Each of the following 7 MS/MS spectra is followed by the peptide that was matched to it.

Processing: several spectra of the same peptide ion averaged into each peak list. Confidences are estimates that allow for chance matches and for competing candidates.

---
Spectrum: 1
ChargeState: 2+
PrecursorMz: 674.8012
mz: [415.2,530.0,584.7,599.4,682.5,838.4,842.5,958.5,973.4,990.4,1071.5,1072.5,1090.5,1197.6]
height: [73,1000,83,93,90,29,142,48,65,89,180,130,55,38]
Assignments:
682.5  y6
842.5  y7 +C(+57.02)
1071.5  y9 +ND
990.4  b8
584.7  y10-H2O++
973.4  b8-NH3
Proposed sequence: YNNDC(+57.02)AHDVIK, fairly confident, 90%
Monoisotopic mass: 1347.5877 Da
Order not shown by the fragments: Y1-N2, N3-D4, A6-D8, V9-K11

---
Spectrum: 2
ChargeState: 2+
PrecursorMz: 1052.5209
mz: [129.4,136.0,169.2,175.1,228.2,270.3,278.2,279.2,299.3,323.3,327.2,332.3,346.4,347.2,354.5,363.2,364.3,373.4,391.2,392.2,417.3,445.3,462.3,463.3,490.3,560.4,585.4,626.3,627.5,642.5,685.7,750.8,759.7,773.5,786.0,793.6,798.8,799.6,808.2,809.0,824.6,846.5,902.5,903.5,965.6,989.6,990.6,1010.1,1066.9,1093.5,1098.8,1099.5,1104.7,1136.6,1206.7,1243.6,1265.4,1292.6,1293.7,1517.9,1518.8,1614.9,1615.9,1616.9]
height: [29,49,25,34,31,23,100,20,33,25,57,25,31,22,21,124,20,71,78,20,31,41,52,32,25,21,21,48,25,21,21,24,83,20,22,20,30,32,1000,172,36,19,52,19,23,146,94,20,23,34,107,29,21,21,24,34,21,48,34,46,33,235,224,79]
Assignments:
175.1  y1 +R
585.4  y5
642.5  y6 +G
902.5  y8 +PY
989.6  y9 +S
1104.7  y10 +D
1292.6  y12 +ST
1517.9  y14 +PQ
759.7  y14++
1614.9  y15 +P
808.2  y15++
278.2  b3 +YGG
391.2  b4 +L
490.3  b5 +V
1616.9  b16
363.2  a4
462.3  a5
392.2  b4 M+1
903.5  y8 M+1
990.6  y9 M+1
1293.7  y12 M+1
1518.8  y14 M+1
1615.9  y15 M+1
Proposed sequence: YGGLVPPQSTDSPYGPDVVR, confident, 99%
Monoisotopic mass: 2103.0273 Da
Order not shown by the fragments: Y1-G3, P7-Q8, S9-T10, P13-Y14, D17-V19

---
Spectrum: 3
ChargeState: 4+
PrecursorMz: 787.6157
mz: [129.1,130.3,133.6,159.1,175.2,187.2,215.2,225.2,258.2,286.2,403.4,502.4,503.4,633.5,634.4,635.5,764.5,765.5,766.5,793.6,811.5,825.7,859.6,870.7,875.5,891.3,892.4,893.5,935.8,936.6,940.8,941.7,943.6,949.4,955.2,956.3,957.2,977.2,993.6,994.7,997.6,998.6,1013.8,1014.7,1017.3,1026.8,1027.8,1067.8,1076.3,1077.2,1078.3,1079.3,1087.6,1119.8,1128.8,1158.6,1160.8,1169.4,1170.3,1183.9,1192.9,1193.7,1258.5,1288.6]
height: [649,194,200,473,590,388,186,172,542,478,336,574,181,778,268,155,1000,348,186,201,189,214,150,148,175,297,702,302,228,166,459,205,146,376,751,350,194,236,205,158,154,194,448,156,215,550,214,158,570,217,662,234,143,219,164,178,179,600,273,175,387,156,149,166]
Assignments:
175.2  y1 +R
403.4  y3 +LD
502.4  y4 +V
633.5  y5 +M
764.5  y6 +M
892.4  y7 +Q
993.6  y8 +T
940.8  y16++
1026.8  y18++ +GD
1076.3  y19++ +V
1169.4  y20++ +W
825.7  y21+++ +H
955.2  y24+++ +WTT
286.2  b2 +VW
811.5  b6
997.6  b7 +W
1013.8  b17++
1078.3  b18++ +E
1128.8  b19++ +T
1192.9  b20++ +Q
1258.5  b21++ +M
875.5  y7-NH3
258.2  a2
159.1  imm. W
503.4  y4 M+1
634.4  y5 M+1
765.5  y6 M+1
893.5  y7 M+1
994.7  y8 M+1
Proposed sequence: VWWTTHWVGDSGRDVENETQMMVLDR, confident, 99%
Monoisotopic mass: 3146.4338 Da
Order not shown by the fragments: V1-W2, W3-T5, G9-D10, S11-N17, L24-D25

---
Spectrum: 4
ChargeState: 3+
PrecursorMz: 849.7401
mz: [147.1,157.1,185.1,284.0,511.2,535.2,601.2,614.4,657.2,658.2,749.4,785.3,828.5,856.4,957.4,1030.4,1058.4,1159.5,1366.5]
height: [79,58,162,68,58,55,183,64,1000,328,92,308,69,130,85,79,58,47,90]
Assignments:
147.1  y1 +K
657.2  y6
785.3  y8 +GA
856.4  y9 +A
957.4  y10 +T
1058.4  y11 +T
1159.5  y12 +T
1030.4  b11
658.2  y6 M+1
Proposed sequence: VVSPETSSTAATDAATTTAGAPPDNSK, fairly confident, 90%
Monoisotopic mass: 2546.1984 Da
Order not shown by the fragments: V1-A11, T12-A15, G20-A21, P22-S26

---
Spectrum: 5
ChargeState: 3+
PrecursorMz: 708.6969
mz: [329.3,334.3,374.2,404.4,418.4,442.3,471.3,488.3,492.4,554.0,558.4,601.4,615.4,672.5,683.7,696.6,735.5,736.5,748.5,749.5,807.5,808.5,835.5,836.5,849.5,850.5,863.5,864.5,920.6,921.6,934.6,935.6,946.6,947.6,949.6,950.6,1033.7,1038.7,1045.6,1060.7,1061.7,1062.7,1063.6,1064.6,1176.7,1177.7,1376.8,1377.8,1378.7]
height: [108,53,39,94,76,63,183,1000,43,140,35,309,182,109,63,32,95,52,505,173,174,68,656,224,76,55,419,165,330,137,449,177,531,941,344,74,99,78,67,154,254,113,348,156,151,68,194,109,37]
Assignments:
488.3  y4
601.4  y5 +L
748.5  y6 +F
863.5  y7 +D
934.6  y8 +A
1063.6  y9 +E
1176.7  y10 +L
615.4  b5
672.5  b6 +G
835.5  b7 +Y
418.4  b7++
1061.7  b9 +IL
1376.8  b12 +EAD
374.2  y3-NH3
471.3  y4-NH3
1045.6  y9-H2O
807.5  a7
920.6  a8
1033.7  a9
749.5  y6 M+1
836.5  b7 M+1
864.5  y7 M+1
935.6  y8 M+1
1062.7  b9 M+1
1064.6  y9 M+1
1177.7  y10 M+1
1377.8  b12 M+1
Proposed sequence: VRFPDGYILEADFLPSER, confident, 99%
Monoisotopic mass: 2123.0688 Da
Order not shown by the fragments: V1-D5, P15-R18

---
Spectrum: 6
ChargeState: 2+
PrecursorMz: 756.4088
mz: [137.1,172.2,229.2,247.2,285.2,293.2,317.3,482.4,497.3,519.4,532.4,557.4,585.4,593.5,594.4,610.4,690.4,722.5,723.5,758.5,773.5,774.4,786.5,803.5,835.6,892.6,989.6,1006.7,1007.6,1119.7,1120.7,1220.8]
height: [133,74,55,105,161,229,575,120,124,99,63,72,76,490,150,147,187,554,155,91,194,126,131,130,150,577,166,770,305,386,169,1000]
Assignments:
317.3  y3 +LGK
593.5  y5 +YL
722.5  y6 +E
835.6  y7 +I
892.6  y8 +G
1006.7  y9 +N
1119.7  y10 +L
1220.8  y11 +T
989.6  y9-NH3
773.5  b7-NH3
594.4  y5 M+1
723.5  y6 M+1
774.4  b7-NH3 M+1
1007.6  y9 M+1
1120.7  y10 M+1
Proposed sequence: YQTLNGIEYLLGK, confident, 99%
Monoisotopic mass: 1510.8031 Da
Order not shown by the fragments: Y1-Q2, Y9-L10, L11-K13

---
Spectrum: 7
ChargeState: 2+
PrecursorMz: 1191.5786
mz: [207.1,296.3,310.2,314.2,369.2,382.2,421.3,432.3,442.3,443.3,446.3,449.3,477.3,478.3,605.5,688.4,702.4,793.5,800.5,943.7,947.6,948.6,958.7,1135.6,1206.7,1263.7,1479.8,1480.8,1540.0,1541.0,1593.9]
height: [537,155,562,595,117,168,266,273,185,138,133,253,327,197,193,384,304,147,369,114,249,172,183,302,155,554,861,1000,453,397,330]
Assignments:
310.2  y2 +YK
800.5  y6
947.6  y7 +F
1135.6  y9 +TS
1206.7  y10 +A
1263.7  y11 +G
1479.8  y13 +SE
477.3  b4
605.5  b5 +Q
421.3  y3-H2O
702.4  b6-NH3
207.1  a2
449.3  a4
948.6  y7 M+1
Proposed sequence: YAEIQNAISEGATSFLFTEYK, fairly confident, 90%
Monoisotopic mass: 2381.1427 Da
Order not shown by the fragments: Y1-I4, N6-I8, S9-E10, T13-S14, L16-E19, Y20-K21

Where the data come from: The sample material stems from Zea mays. Fragmentation type: HCD. Expect fragment mass errors of up to 0.5 m/z.